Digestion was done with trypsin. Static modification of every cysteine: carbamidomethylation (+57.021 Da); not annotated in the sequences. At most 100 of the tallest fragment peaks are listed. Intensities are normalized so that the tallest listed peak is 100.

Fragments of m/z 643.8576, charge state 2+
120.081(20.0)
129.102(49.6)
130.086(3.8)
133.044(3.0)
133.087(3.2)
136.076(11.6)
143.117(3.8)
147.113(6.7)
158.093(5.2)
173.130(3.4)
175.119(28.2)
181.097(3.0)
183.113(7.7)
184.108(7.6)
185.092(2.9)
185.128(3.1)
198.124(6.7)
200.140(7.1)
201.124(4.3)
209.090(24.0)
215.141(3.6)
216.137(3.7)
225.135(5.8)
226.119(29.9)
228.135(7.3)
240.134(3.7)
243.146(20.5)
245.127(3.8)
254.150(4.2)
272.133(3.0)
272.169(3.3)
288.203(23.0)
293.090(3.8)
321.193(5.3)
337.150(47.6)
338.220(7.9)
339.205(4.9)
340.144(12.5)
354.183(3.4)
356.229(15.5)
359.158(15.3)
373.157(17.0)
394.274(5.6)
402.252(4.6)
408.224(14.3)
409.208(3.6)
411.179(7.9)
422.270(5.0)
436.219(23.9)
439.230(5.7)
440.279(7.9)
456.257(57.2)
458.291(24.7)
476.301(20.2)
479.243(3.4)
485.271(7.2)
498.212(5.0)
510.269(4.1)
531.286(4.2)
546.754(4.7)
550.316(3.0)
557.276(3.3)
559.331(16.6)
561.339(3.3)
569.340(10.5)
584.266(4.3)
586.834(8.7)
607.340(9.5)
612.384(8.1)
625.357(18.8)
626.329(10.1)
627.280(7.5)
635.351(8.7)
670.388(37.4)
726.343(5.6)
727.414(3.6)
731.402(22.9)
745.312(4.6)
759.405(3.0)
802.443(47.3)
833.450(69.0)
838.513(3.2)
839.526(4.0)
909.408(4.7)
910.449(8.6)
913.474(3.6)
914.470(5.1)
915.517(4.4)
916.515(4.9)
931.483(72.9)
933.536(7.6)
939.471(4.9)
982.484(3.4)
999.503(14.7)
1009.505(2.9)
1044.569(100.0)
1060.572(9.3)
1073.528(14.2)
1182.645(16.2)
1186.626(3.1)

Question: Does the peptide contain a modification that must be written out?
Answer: No, none to report.

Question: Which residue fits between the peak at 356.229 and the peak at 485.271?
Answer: Observed difference: 129.042. Matching residue: glutamate (E). Residue mass: 129.043.

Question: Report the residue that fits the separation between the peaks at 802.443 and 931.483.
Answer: The gap comes to 129.040. The residue that fits is glutamate (E), residue mass 129.043.

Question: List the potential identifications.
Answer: NKLEASIENLR
ID confidence: confident

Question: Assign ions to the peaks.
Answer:
* 175.119 = y_1
* 288.203 = y_2
* 531.286 = y_4
* 731.402 = y_6
* 802.443 = y_7
* 931.483 = y_8
* 1044.569 = y_9
* 586.834 = y_10++
* 243.146 = b_2
* 356.229 = b_3
* 485.271 = b_4
* 999.503 = b_9
* 158.093 = y_1-NH3
* 913.474 = y_8-H2O
* 225.135 = b_2-H2O
* 226.119 = b_2-NH3
* 338.220 = b_3-H2O
* 339.205 = b_3-NH3
* 982.484 = b_9-NH3
* 635.351 = parent-NH3++
Likely co-fragmented peptide: HEM(ox)PPHIYAITDTAYR (3+, m/z 644.31): y_4 510.269, y_6 726.343, b_6 745.312, y_9 1073.528